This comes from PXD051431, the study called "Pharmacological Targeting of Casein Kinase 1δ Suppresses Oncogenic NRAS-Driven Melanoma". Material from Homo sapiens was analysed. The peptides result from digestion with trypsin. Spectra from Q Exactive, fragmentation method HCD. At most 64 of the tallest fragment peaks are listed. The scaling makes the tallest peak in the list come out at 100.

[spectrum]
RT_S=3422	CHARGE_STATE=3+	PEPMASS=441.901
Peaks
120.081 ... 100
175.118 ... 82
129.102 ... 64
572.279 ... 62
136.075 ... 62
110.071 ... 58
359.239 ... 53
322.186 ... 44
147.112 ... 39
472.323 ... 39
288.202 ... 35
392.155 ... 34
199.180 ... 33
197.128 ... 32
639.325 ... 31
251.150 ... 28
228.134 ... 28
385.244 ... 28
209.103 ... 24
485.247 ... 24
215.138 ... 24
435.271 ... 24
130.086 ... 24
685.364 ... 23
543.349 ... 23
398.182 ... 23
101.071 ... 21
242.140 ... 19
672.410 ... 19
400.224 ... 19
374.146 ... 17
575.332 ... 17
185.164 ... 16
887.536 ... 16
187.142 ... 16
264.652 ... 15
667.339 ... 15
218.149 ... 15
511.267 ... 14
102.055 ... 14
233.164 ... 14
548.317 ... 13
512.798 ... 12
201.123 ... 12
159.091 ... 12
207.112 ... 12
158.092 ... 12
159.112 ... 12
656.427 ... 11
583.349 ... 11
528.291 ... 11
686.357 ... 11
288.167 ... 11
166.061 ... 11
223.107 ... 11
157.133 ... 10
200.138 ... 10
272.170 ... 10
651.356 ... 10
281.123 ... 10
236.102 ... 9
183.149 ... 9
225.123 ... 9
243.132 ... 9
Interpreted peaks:
mz,ion
175.118,y1
322.186,y2
485.247,y3
572.279,y4
685.364,y5
251.150,b2
398.182,b3
511.267,b4
639.325,b5
158.092,y1-NH3
101.071,imm. Q
110.071,imm. H
120.081,imm. F
136.075,imm. Y
Assignment: LHM[Oxidation]LQISYFR
Match confidence: very strong
Modifications: oxidation on M3; Formula: C61H94N16O15S; Intensity explained: 38%; Backbone bonds with an ion: 8 of 9; Taxon: Homo sapiens; Observed mass: 1322.681 Da; Order not shown by the fragments: L1-H2